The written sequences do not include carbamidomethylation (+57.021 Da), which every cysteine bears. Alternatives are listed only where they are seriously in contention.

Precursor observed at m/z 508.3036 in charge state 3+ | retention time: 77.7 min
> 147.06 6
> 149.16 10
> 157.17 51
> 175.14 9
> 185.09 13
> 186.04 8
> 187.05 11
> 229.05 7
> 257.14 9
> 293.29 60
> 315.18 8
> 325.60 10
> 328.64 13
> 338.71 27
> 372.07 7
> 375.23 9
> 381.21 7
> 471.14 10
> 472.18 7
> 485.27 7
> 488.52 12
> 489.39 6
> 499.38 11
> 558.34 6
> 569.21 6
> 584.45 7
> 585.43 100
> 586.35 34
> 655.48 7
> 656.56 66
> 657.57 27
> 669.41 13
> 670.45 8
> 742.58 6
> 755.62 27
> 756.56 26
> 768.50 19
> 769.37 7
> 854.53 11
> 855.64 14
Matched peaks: 157.17 -> a2 or y1-H2O | 175.14 -> y1 | 185.09 -> b2 | 293.29 -> y5++ | 375.23 -> y3 | 488.52 -> y4 | 585.43 -> y5 | 586.35 -> y5 M+1 | 656.56 -> y6 | 657.57 -> y6 M+1 | 669.41 -> b7 | 670.45 -> b7 M+1 | 755.62 -> y7 | 768.50 -> b8 | 769.37 -> b8 M+1 | 854.53 -> y8
Suggested sequence: AIIDAGQVVAPLSIR (confident)
Modified residues: none
Chemical formula: C68H119N19O20
Monoisotopic mass: 1521.8879 Da
Share of listed intensity explained: 67%
Cleavages seen: 8 of 14
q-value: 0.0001
Protein match: DNA-directed RNA polymerase subunit beta' (rpoC, A9W8N9)
Taxon: Methylorubrum extorquens
Precursor neutral mass: 1521.889 Da

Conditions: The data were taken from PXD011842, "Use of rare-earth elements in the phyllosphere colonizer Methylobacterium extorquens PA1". The biological material was derived from Methylorubrum extorquens PA1. Experimental condition: strain: PA1; material: bacterial cells; setting: in planta (Arabidopsis thaliana phyllosphere). For digestion, trypsin was used. The peptide ions were fragmented by HCD; the mass spectrometer was Orbitrap Fusion. Low-resolution MS/MS; allow 0.5 m/z on fragment masses.